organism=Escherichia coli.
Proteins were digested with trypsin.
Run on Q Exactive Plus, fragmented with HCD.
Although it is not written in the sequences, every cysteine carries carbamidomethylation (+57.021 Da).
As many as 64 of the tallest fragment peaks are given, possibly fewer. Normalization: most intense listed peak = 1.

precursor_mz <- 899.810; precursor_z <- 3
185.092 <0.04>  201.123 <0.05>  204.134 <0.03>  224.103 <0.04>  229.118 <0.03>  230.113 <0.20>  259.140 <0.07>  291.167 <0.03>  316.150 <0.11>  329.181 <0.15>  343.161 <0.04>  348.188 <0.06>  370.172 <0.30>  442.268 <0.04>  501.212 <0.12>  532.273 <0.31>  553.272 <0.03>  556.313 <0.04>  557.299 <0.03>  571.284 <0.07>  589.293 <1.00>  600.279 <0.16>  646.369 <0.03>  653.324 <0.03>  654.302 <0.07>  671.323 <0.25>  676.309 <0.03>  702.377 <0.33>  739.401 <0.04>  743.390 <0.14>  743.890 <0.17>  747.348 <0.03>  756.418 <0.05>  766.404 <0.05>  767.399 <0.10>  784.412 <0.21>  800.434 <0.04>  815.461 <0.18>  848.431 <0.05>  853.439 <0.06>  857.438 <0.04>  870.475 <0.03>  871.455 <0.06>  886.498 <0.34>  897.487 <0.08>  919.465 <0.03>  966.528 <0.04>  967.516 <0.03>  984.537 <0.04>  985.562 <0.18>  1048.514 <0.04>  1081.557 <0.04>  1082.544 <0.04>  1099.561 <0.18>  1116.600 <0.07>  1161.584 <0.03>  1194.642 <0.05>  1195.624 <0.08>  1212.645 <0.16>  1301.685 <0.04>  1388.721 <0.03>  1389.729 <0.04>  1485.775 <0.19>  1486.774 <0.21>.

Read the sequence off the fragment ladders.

Charge 3+ and m/z 899.810 put the neutral mass of the precursor at 2696.408 Da.

The y ions, taken from the C-terminus, build up from water plus a proton (19.018):
y2 204.134: +185.116 = tentatively G + K, order unknown
y3 291.167: +87.033 = S
y4 348.188: +57.021 = G
y6 532.273: +184.085 = tentatively P + S, order unknown
y7 589.293: +57.020 = G
y8 702.377: +113.084 = L/I
y9 815.461: +113.084 = L/I
y10 886.498: +71.037 = A
y11 985.562: +99.064 = V
y12 1116.600: +131.038 = M
y14 1301.685: +185.085 = tentatively A + N, or G + Q, order unknown
y15 1388.721: +87.036 = S
y16 1485.775: +97.054 = P
From the last y ion up to MH+: 1211.64 = residues left unassigned

b ions read from the N-terminal end; the starting point is a proton (1.007):
b2 230.113: +229.106 = tentatively Q + T, order unknown
b3 329.181: +99.068 = V
b4 442.268: +113.087 = L/I
b5 556.313: +114.045 = N
b7 784.412: +228.099 = tentatively D + L/I, or E + V, or M + P, or N + N, order unknown
b8 871.455: +87.043 = S
b9 984.537: +113.082 = L/I
b10 1099.561: +115.024 = D
b11 1212.645: +113.084 = L/I

Combined: (229.106 Da)VLN(228.099 Da)SLDLPS(185.085 Da)MVALLG(184.085 Da)GS(185.116 Da). These steps give only the mass of each gap. L is written for L/I.

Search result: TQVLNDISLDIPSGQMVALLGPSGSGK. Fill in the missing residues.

229.106: TQ, 229.106 by calculation
228.099: DI, 228.111 by calculation
185.085: GQ, 185.080 by calculation
184.085: PS, 184.085 by calculation
185.116: GK, 185.116 by calculation
Peptide mass: 2696.405 Da (calculated).

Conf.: confident, 99%
Assigned peaks: internal-PS (185.092), internal-IS (201.123), y2+ (204.134), internal-DI (229.118), b2+ (230.113), y3+ (291.167), internal-DIS (316.150), b3+ (329.181), internal-LND (343.161), y4+ (348.188), internal-PSGQ (370.172), b4+ (442.268), internal-PSGQM (501.212), y6+ (532.273), b5+ (556.313), y7-H2O+ (571.284), y7+ (589.293), internal-PSGQMV (600.279), b6-H2O+ (653.324), b6-NH3+ (654.302), y8+ (702.377), y16++ (743.390), y16++ iso1 (743.890), b7-H2O+ (766.404), b7-NH3+ (767.399), b7+ (784.412), y9+ (815.461), y18-H2O++ (848.431), b8-H2O+ (853.439), y18++ (857.438), b8+ (871.455), y10+ (886.498), b9-H2O+ (966.528), b9-NH3+ (967.516), b9+ (984.537), y11+ (985.562), b10-H2O+ (1081.557), b10-NH3+ (1082.544), b10+ (1099.561), y12+ (1116.600), b11-H2O+ (1194.642), b11-NH3+ (1195.624), b11+ (1212.645), y14+ (1301.685), y15+ (1388.721), y15+ iso1 (1389.729), y16+ (1485.775), y16+ iso1 (1486.774)